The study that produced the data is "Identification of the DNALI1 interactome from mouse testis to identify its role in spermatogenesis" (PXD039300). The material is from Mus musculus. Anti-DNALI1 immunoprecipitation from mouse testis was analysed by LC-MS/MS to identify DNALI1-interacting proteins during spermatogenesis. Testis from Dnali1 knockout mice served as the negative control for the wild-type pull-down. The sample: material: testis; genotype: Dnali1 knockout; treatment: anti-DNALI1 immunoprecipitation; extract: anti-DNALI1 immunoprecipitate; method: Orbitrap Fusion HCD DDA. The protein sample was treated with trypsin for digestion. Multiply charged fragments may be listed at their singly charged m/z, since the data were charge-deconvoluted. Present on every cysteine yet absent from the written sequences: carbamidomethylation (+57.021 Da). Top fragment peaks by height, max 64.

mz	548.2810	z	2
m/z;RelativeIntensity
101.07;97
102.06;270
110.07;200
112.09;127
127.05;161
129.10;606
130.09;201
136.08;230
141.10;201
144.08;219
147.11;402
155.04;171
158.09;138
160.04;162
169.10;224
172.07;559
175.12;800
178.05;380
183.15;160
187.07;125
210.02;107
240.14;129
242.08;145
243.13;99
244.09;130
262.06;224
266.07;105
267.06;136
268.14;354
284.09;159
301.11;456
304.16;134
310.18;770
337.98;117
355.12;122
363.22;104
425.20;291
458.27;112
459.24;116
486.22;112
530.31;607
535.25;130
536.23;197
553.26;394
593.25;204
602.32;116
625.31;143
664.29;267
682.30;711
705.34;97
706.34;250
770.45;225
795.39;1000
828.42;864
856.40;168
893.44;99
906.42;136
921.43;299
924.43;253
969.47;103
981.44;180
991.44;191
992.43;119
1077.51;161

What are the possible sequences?
(pyro)-QRPEQGLER
Assignment confidence: 0.99

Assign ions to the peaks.
101.07 is immonium Q | 102.06 is immonium E | 112.09 is immonium R-NH3 | 158.09 is y1-NH3 | 175.12 is y1 | 240.14 is a2 | 268.14 is b2 | 304.16 is y2 | 602.32 is y5 | 828.42 is y7 | 921.43 is b8